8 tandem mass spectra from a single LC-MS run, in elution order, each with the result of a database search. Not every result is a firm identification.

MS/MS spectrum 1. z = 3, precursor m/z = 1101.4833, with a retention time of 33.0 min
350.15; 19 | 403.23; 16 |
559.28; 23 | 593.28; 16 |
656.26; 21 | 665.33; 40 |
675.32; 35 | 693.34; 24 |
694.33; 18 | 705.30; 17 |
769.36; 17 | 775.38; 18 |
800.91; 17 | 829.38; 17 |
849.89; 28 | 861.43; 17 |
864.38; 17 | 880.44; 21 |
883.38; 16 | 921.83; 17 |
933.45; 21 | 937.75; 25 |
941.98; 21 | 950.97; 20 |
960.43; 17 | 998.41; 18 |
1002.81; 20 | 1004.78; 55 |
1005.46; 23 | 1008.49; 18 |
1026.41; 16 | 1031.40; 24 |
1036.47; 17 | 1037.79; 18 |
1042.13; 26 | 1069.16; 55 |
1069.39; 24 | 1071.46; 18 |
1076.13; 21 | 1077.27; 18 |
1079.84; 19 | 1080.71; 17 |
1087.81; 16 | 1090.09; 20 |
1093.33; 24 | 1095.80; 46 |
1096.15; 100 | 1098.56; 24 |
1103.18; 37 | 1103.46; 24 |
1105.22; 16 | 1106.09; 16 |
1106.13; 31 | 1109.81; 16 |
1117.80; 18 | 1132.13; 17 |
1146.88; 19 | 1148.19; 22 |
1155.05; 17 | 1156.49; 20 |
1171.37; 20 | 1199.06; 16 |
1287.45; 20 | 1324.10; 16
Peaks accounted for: {"656.26": "y_6", "1287.45": "y_11", "693.34": "b_6", "559.28": "b_10²⁺", "665.33": "b_12²⁺ +PD", "950.97": "b_19²⁺", "1008.49": "b_20²⁺ +D", "1324.10": "b_25²⁺", "675.32": "b_6-H2O", "941.98": "b_19-H2O²⁺", "1095.80": "precursor-NH3³⁺"}
Match: KKS[Phospho]PATPQAKPDGVTATAADEEEDEYSGGLC[Carbamidomethyl] 0.45 / KKSPAT[Phospho]PQAKPDGVTATAADEEEDEYSGGLC[Carbamidomethyl] 0.10

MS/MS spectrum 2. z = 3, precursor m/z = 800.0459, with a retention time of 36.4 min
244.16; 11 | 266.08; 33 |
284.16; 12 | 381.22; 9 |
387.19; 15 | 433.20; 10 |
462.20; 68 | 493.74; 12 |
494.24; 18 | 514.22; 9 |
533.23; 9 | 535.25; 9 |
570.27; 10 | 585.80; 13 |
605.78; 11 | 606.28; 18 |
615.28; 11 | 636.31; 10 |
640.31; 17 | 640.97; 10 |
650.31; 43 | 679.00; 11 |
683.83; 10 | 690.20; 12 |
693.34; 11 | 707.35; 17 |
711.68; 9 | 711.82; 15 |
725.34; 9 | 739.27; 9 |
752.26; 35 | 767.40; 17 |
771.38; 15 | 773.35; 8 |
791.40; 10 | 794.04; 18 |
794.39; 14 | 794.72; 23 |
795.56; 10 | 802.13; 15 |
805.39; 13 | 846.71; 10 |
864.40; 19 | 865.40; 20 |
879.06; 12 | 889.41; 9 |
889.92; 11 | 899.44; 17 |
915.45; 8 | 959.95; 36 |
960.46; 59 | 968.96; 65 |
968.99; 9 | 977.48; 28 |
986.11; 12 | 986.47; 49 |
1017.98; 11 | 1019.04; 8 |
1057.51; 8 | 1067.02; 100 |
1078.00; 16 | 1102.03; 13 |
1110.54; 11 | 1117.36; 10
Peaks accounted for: {"244.16": "y_2 +PK", "381.22": "y_3 +H", "771.38": "y_6 +QDF", "899.44": "y_7 +Q", "986.47": "y_8 +S", "493.74": "y_8²⁺", "585.80": "y_10²⁺ +AI", "693.34": "y_13²⁺ +GSA", "650.31": "b_13²⁺", "1078.00": "b_20²⁺", "570.27": "b_11-H2O²⁺", "605.78": "b_12-H2O²⁺", "606.28": "b_12-NH3²⁺", "805.39": "b_16-H2O²⁺", "767.40": "precursor-H3PO4³⁺", "794.04": "precursor-H2O³⁺", "794.39": "precursor-NH3³⁺"}
Match: IILNSHS[Phospho]PAGSAAISQQDFHPK 0.70 / IILNS[Phospho]HSPAGSAAISQQDFHPK 0.15
Species: Homo sapiens

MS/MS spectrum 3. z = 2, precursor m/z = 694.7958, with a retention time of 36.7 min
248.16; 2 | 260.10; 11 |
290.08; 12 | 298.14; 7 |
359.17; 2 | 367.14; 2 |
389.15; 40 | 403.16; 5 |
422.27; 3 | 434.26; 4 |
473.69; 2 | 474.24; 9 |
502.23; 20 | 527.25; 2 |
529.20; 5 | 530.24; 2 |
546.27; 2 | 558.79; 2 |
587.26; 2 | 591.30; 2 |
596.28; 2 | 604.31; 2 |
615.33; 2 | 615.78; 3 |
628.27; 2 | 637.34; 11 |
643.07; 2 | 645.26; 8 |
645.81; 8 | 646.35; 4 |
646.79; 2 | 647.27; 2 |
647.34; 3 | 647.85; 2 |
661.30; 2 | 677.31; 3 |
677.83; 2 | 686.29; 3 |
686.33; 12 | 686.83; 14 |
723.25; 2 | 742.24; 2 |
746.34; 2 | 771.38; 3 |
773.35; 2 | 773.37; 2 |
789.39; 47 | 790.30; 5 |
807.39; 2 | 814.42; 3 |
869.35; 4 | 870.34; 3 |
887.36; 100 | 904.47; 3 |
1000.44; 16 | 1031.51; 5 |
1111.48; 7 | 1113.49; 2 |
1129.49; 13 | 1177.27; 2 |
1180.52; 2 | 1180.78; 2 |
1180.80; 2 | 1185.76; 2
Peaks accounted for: {"529.20": "y_4", "790.30": "y_6 +FN", "887.36": "y_7 +P", "1000.44": "y_8 +I", "1129.49": "y_9 +E", "645.26": "y_10²⁺ +C[Carbamidomethyl]", "260.10": "b_2 +VC[Carbamidomethyl]", "389.15": "b_3 +E", "502.23": "b_4 +I", "746.34": "b_6 +PF", "789.39": "y_7-H3PO4", "869.35": "y_7-H2O", "870.34": "y_7-NH3", "1031.51": "y_9-H3PO4", "1111.48": "y_9-H2O", "596.28": "y_10-H3PO4²⁺", "474.24": "a_4", "645.81": "precursor-H3PO4²⁺", "686.29": "precursor-NH3²⁺", "290.08": "C[Carbamidomethyl]E internal", "403.16": "C[Carbamidomethyl]EI internal"}
Match: VC[Carbamidomethyl]EIPFNS[Phospho]TNK 0.70 / VC[Carbamidomethyl]EIPFNST[Phospho]NK 0.30
Species: Homo sapiens

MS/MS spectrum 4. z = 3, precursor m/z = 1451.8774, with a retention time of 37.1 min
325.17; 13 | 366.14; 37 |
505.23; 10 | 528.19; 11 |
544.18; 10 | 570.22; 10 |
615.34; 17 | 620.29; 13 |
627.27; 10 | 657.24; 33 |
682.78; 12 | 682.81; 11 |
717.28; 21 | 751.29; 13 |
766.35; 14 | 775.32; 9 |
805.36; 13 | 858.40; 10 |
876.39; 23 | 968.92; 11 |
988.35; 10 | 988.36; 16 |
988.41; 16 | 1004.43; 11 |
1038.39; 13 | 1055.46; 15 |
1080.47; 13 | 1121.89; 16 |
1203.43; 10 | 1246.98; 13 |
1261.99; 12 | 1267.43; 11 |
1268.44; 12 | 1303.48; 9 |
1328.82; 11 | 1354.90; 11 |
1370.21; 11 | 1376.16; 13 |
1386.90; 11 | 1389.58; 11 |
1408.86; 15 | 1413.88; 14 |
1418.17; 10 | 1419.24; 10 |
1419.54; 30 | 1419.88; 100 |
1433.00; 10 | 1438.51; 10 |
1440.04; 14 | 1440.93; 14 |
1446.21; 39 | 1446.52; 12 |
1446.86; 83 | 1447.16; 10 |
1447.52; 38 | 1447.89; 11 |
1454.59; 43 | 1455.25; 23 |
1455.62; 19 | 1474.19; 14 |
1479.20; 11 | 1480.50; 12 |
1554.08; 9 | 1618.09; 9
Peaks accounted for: {"858.40": "y_7", "682.78": "y_11²⁺", "988.36": "y_16²⁺", "1267.43": "y_20²⁺", "1376.16": "y_34³⁺", "505.23": "b_4", "805.36": "b_7 +NDA", "876.39": "b_8 +A", "1004.43": "b_9 +Q", "1261.99": "y_21-H3PO4²⁺", "1480.50": "y_24-H2O²⁺", "717.28": "b_6-NH3", "1419.24": "precursor-H3PO4³⁺", "1446.21": "precursor-NH3³⁺"}
Match: QVNYNDAAQEDQDNQSEYS[Phospho]VGS[Phospho]EEEDEDFDERPEGR 0.35 / QVNYNDAAQEDQDNQSEY[Phospho]SVGS[Phospho]EEEDEDFDERPEGR 0.25 / QVNYNDAAQEDQDNQS[Phospho]EYSVGS[Phospho]EEEDEDFDERPEGR 0.15 / QVNYNDAAQEDQDNQSEY[Phospho]S[Phospho]VGSEEEDEDFDERPEGR 0.05

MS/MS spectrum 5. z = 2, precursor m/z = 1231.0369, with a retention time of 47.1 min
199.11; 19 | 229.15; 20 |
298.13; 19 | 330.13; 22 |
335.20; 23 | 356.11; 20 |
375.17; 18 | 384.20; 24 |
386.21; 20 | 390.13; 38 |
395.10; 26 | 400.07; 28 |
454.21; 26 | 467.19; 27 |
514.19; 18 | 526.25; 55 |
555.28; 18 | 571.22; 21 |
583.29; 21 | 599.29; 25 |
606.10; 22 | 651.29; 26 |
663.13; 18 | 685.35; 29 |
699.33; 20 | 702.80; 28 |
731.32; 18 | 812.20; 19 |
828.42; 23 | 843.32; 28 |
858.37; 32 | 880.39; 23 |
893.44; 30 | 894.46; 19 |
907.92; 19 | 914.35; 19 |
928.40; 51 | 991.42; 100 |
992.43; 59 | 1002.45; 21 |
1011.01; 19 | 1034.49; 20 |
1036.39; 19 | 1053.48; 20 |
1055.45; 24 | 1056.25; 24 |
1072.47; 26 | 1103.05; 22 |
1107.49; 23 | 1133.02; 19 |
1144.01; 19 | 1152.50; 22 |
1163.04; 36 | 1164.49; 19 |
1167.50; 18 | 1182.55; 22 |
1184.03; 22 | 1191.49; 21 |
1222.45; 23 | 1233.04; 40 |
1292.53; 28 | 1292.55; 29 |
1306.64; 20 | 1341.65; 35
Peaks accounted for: {"991.42": "y_8", "1191.49": "y_10 +AE", "1292.55": "y_11 +T", "390.13": "b_3 +EME", "928.40": "b_9", "1341.65": "b_14", "386.21": "y_3-H2O", "699.33": "y_6-H3PO4", "893.44": "y_8-H3PO4"}
Match: EMEEAPVAALGATAEPPES[Phospho]PQTR 0.55 / EMEEAPVAALGATAEPPESPQT[Phospho]R 0.30
Species: Homo sapiens

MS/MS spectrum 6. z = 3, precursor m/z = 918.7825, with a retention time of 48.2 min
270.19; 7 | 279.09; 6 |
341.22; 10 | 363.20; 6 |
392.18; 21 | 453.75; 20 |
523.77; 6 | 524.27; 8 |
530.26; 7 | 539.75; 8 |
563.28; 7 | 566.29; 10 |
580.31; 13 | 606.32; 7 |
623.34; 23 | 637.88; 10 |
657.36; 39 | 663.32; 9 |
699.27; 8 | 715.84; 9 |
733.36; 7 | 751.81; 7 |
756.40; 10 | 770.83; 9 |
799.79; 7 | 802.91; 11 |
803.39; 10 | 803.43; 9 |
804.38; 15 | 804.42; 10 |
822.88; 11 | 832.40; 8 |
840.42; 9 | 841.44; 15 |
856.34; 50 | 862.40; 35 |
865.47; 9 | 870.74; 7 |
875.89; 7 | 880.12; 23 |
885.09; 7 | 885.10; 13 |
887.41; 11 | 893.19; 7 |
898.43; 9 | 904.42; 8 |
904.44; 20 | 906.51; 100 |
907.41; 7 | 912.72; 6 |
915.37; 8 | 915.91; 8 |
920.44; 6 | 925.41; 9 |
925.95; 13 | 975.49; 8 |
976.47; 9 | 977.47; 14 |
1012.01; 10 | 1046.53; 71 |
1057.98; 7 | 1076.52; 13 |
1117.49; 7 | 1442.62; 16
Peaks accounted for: {"341.22": "y_3 +PPK", "623.34": "y_6 +PAN", "906.51": "y_9 +PSV", "453.75": "y_9²⁺", "657.36": "y_13²⁺", "756.40": "y_15²⁺ +PT", "925.95": "y_18²⁺ +ATS[Phospho]", "976.47": "y_19²⁺ +T", "1012.01": "y_20²⁺ +A", "279.09": "b_2 +YD", "392.18": "b_3 +I", "803.39": "b_8", "904.44": "b_9 +T", "975.49": "b_10 +A", "1076.52": "b_11 +T", "606.32": "y_6-NH3", "841.44": "y_17-H3PO4²⁺", "566.29": "PSVPAN internal"}
Match: YDIPATAATATS[Phospho]PTPNPVPSVPANPPK 0.75 / YDIPATAATATSPT[Phospho]PNPVPSVPANPPK 0.10
Species: Homo sapiens

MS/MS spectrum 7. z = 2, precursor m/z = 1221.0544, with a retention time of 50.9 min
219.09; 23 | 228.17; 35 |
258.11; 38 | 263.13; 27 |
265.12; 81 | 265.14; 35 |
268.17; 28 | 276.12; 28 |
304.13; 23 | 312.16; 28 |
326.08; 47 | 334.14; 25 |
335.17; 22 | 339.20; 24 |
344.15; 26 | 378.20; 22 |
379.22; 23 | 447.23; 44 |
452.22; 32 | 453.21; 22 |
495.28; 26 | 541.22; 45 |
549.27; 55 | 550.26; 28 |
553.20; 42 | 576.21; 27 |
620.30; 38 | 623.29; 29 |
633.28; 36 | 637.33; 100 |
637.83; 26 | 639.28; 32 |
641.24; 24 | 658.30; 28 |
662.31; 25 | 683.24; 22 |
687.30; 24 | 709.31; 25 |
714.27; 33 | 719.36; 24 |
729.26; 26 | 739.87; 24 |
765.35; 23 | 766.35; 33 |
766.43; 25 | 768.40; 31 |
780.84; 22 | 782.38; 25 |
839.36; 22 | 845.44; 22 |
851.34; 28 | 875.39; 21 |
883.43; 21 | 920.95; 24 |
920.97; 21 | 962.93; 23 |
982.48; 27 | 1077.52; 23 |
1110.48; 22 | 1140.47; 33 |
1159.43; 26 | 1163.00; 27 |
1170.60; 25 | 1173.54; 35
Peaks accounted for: {"219.09": "y_2 +AE", "276.12": "y_3 +G", "1140.47": "y_11", "265.12": "b_2 +TY", "378.20": "b_3 +L", "1173.54": "b_10", "258.11": "y_3-H2O", "658.30": "y_7-H2O", "1170.60": "y_12-H3PO4", "447.23": "b_4-H2O", "633.28": "b_6-H2O"}
Match: TYLSEGPYYVKPVS[Phospho]TTAVEGAE 0.40 / TYLSEGPYYVKPVSTT[Phospho]AVEGAE 0.35 / TYLSEGPYYVKPVST[Phospho]TAVEGAE 0.10
Species: Homo sapiens

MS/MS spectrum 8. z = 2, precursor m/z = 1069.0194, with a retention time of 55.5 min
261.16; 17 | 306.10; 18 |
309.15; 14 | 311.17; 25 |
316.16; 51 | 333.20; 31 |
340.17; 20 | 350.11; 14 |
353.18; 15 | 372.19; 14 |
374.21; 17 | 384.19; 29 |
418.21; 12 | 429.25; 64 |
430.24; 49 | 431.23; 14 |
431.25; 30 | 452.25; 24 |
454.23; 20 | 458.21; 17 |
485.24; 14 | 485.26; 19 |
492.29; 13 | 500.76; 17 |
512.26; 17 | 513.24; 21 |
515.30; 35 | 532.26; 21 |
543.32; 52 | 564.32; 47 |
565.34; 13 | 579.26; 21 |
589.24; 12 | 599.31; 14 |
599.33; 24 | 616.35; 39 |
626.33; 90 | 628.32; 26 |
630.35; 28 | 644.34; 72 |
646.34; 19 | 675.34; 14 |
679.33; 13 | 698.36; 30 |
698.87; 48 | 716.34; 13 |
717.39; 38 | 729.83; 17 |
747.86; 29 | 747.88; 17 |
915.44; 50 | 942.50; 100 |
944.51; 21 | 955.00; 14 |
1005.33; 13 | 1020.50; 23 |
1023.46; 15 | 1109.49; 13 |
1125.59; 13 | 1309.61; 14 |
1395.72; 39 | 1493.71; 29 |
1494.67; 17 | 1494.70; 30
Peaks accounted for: {"430.24": "y_4", "543.32": "y_5 +L", "630.35": "y_6 +S", "717.39": "y_7 +S", "942.50": "y_9 +PQ", "1109.49": "y_10 +S[Phospho]", "1309.61": "y_12 +SL", "1493.71": "y_14 +PS", "384.19": "b_5", "644.34": "b_7 +FL", "316.16": "y_3-NH3", "1395.72": "y_14-H3PO4", "698.36": "y_14-H3PO4²⁺", "513.24": "b_6-H2O", "626.33": "b_7-H2O", "616.35": "a_7", "429.25": "PAFL internal", "698.87": "y_14-H3PO4²⁺ iso1"}
Match: GGTPAFLPSSLS[Phospho]PQSSLPASR 0.90
Modified residues: phosphorylation on S12; Backbone bonds with an ion: 9 of 20; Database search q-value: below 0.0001; Species: Homo sapiens

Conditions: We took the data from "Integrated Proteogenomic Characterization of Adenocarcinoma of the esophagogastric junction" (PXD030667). The biological source of the sample is Homo sapiens. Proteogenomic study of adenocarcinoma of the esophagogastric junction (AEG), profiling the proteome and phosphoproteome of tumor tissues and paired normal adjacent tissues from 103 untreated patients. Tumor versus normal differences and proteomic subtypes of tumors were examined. The peptides come from proteins digested with trypsin. The experiment used autoflex as its mass spectrometer.